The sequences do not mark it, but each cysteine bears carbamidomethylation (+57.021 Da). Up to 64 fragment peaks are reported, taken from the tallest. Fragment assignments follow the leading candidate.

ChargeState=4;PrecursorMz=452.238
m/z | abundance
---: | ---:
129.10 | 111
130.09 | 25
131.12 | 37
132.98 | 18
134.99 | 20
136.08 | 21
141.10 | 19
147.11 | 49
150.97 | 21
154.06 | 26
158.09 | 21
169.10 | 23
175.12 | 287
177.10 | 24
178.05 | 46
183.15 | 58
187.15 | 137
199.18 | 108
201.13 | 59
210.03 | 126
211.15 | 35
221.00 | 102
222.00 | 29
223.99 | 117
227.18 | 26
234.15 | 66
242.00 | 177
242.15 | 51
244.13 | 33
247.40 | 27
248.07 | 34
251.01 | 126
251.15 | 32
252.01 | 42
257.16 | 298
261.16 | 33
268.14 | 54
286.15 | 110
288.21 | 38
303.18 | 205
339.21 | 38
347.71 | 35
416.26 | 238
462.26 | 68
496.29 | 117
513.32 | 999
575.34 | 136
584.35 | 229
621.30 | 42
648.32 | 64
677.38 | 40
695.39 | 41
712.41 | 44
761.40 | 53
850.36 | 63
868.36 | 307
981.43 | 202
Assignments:
175.12 → y1
303.18 → y2
416.26 → y3
513.32 → y4
257.16 → y4 2+
584.35 → y5
712.41 → y6
248.07 → b2
868.36 → b7
981.43 → b8
158.09 → y1-NH3
286.15 → y2-NH3
496.29 → y4-NH3
695.39 → y6-NH3
141.10 → internal-AP-CO
169.10 → internal-AP
183.15 → internal-PL-CO
199.18 → internal-LL-CO
211.15 → internal-PL
227.18 → internal-LL
242.15 → internal-LQ
244.13 → internal-KD
261.16 → internal-FL
339.21 → internal-PLQ
Putative IDs:
  SCKDETFLLQAPLQR, almost certain
Elemental formula: C78H128N22O25S
Share of listed intensity explained: 64%
From protein: Transcription initiation factor TFIID subunit 4 (TAF4, O00268)
Location: 866-880
Organism: Homo sapiens
Measured neutral mass: 1804.923 Da
Residues the ladder does not order: S1-C2, K3-F7

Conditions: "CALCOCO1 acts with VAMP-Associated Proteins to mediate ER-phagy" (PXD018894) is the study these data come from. The material is from Homo sapiens. Experimental condition: strain: Flp-In T-REx HEK293; material: cell lysate; genotype: stable expression of EGFP-CALCOCO1; treatment: bait: EGFP-CALCOCO1; extract: GFP immunoprecipitate. Proteins were subjected to digestion with trypsin. How were the spectra acquired? On Q Exactive, using HCD.